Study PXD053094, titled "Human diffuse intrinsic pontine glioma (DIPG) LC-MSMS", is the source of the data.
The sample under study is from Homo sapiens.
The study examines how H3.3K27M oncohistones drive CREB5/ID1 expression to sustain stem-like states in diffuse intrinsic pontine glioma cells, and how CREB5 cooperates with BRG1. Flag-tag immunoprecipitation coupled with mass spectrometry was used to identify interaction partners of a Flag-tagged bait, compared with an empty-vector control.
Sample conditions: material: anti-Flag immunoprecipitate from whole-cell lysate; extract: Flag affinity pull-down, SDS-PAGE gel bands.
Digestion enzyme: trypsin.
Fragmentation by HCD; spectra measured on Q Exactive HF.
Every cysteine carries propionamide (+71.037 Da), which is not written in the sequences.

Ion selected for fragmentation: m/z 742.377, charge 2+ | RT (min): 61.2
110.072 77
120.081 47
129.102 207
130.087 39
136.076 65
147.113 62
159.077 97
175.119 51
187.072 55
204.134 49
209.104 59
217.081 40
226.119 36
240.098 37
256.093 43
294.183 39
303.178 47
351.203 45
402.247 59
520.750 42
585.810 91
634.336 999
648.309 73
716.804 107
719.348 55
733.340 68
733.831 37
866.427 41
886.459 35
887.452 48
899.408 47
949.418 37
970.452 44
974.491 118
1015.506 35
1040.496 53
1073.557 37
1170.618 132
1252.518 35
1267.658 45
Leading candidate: SEPPVSEQLDVAGR
Probability: 99%
Modified residues: none
Explained intensity: 51%
Backbone bonds with an ion: 8 of 13
Neutral mass: 1482.739 Da
Order not shown by the fragments: S1-E2, E7-D10, A12-G13
Peak assignments: 175.119 y(1); 217.081 b(2); 294.183 PPV internal; 303.178 y(3); 402.247 y(4); 585.810 y(11)(2+); 634.336 y(12)(2+); 887.452 y(8); 974.491 y(9); 1073.557 y(10); 1170.618 y(11); 1267.658 y(12)